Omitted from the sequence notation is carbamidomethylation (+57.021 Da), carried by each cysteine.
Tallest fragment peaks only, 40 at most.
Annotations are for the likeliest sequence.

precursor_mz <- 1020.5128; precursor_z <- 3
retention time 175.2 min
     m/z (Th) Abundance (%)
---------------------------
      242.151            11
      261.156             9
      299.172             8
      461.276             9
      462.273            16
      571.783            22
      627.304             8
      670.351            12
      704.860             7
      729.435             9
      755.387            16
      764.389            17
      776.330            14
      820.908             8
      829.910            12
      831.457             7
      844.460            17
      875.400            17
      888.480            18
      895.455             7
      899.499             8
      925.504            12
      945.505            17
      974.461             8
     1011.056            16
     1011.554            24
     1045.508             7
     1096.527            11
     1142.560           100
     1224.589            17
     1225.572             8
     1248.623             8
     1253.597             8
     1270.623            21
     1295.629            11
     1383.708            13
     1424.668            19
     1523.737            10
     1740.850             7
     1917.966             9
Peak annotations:
int(LQ)	242.15
b4	462.27
y10(2+)	571.78
y11-17(2+)	627.30
b13-18(2+)	670.35
b7	729.44
b15-18(2+)	764.39
y6	776.33
b16-18(2+)	829.91
b8	844.46
y7	875.40
b17(2+)	895.46
y8	974.46
y9	1045.51
y10	1142.56
y11-17	1253.60
y11	1270.62
y12	1383.71
b18	1917.97
Candidate: KGIYPAVDPLDSTSTMLQPAVVGDEHYR [0.90]
Modifications: none; Molecular formula: C135H211N35O44S; Calculated monoisotopic mass: 3058.5070 Da; Error: +3.1 ppm; Backbone bonds with an ion: 10 of 27; Specificity: one end was not made by the enzyme; Stretches of unproven order: K1-Y4, P5-V7, P9-M16, G23-R28

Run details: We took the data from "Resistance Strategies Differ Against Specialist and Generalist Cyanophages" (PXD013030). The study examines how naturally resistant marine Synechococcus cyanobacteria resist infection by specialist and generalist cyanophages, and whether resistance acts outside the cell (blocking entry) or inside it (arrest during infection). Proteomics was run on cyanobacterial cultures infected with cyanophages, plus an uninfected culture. Cleavage enzyme: trypsin. The spectra come from Q Exactive, and fragmentation was by HCD.